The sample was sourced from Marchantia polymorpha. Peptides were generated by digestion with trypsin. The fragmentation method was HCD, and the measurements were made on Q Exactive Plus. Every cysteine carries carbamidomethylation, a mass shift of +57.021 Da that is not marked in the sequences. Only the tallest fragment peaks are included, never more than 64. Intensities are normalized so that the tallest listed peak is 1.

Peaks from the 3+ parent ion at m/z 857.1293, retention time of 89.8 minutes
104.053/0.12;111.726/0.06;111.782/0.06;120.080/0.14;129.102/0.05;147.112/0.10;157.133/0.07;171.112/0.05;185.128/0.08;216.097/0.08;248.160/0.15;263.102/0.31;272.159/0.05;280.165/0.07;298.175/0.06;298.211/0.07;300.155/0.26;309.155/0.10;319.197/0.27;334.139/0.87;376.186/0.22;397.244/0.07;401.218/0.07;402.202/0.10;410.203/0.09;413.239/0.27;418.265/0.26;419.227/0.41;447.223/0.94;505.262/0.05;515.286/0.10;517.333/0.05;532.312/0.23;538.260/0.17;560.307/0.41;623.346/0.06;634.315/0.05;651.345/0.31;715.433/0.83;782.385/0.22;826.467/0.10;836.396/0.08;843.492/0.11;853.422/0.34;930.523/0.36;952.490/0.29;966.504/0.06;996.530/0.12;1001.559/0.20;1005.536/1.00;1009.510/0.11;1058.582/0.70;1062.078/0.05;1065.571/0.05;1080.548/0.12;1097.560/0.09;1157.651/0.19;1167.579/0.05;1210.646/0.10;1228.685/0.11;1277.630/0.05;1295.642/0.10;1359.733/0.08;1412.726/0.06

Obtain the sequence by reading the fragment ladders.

The precursor at m/z 857.1293, charge 3+, has a neutral mass of 2568.366 Da.

y ions, from the C-terminus, starting at water plus a proton (19.018):
y1 147.112: +128.094 = K
y2 248.160: +101.048 = T
y3 319.197: +71.037 = A
y4 418.265: +99.068 = V
y5 517.333: +99.068 = V
y7 715.433: +198.100 = possibly P + T (order not shown)
y8 843.492: +128.059 = Q
y9 930.523: +87.031 = S
y10 1001.559: +71.036 = A
y11 1058.582: +57.023 = G
y12 1157.651: +99.069 = V
y13 1228.685: +71.034 = A
y14 1359.733: +131.048 = M
From the end of the y ladder to the whole peptide (MH+): 1209.64 = a gap, not read here

b ladder from the N-terminus, baseline proton = 1.007:
b2 263.102: +262.095 = possibly D + F, or M + M (order not shown)
b3 334.139: +71.037 = A
b4 447.223: +113.084 = L/I
b5 560.307: +113.084 = L/I
b 1097.560: +537.253 = a gap, not read here
b 1210.646: +113.086 = L/I
b 1412.726: +202.080 = possibly A + M, or T + T (order not shown)

Putting the steps together: <262.095>ALL<537.253>LMAVGASQ<198.100>VVATK. This is not a full sequence. L = Leu or Ile.

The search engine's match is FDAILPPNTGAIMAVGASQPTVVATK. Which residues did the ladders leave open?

262.095 Da is FD, whose residues add up to 262.095.
537.253 Da is PPNTGA, whose residues add up to 537.255.
198.100 Da is PT, whose residues add up to 198.100.
Calculated mass 2568.362 Da; observed 2568.366 Da.

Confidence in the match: almost certain, 99%
What each peak is: y21(2+) at 1005.536, b4 at 447.223, b3 at 334.139, y7 at 715.433, y11 at 1058.582, b5 at 560.307, a4 at 419.227, y9 at 930.523, b2 at 263.102, y3 at 319.197, y8-H2O(2+) at 413.239, DAI internal at 300.155, y4 at 418.265, a5 at 532.312, y10 at 1001.559, y12 at 1157.651, PPNTGA internal at 538.260, y2 at 248.160, imm F at 120.080, y21-H2O(2+) at 996.530, imm M at 104.053, y13 at 1228.685, y8 at 843.492, y1 at 147.112, b12 at 1210.646, y8-NH3 at 826.467, PPN internal at 309.155, PPNT internal at 410.203, b11 at 1097.560, NT internal at 216.097, AI internal at 185.128, y14 at 1359.733, PTVV internal at 397.244, AI-CO internal at 157.133, AIL internal at 298.211, PTV-H2O internal at 280.165, PTV internal at 298.175, b14 at 1412.726, y5 at 517.333, AV internal at 171.112, y1-H2O at 129.102, VAT internal at 272.159, y22(2+) at 1062.078